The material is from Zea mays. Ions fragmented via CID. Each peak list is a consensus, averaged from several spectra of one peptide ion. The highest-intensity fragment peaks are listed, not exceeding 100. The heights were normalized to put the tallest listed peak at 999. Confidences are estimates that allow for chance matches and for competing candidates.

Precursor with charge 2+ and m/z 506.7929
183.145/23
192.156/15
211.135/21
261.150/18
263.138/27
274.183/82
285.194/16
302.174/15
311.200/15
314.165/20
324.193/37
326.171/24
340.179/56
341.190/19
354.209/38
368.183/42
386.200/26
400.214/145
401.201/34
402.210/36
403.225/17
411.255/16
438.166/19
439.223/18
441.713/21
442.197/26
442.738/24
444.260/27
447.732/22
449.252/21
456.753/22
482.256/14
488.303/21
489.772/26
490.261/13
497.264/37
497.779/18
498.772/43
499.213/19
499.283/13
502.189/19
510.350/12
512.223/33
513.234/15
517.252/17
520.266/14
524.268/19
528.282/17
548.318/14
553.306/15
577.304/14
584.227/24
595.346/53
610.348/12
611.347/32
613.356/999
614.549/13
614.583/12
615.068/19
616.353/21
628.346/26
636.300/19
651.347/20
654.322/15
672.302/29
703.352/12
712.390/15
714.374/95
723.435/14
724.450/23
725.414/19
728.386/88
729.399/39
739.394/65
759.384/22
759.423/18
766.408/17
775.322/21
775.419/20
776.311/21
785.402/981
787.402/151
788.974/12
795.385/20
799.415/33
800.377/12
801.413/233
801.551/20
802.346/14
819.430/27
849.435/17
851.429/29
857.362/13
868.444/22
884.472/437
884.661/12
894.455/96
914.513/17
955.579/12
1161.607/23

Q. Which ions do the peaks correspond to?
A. 274.18 y2 | 403.23 y3 | 613.36 y5 | 728.39 y6 | 785.40 y7 | 884.47 y8 | 442.74 y8^2 | 285.19 b3 | 400.21 b4 | 497.26 b5 | 610.35 b6 | 739.39 b7 | 386.20 y3-NH3 | 499.28 y4-NH3 | 595.35 y5-H2O | 497.78 prec-H2O^2 | 326.17 internal-DPI | 340.18 internal-PIE | 729.40 y6+i

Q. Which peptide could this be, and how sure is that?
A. KVGDPIEVR
Probability correct: 99%

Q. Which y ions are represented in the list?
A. y2, y3, y5, y6, y7 and y8.

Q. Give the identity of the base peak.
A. m/z 613.356 is identified as y5, representing the last 5 residues (PIEVR), charge 1+.

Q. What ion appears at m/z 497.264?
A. The peak at m/z 497.264 comes from b5, that is, the first 5 residues (KVGDP), charge 1+.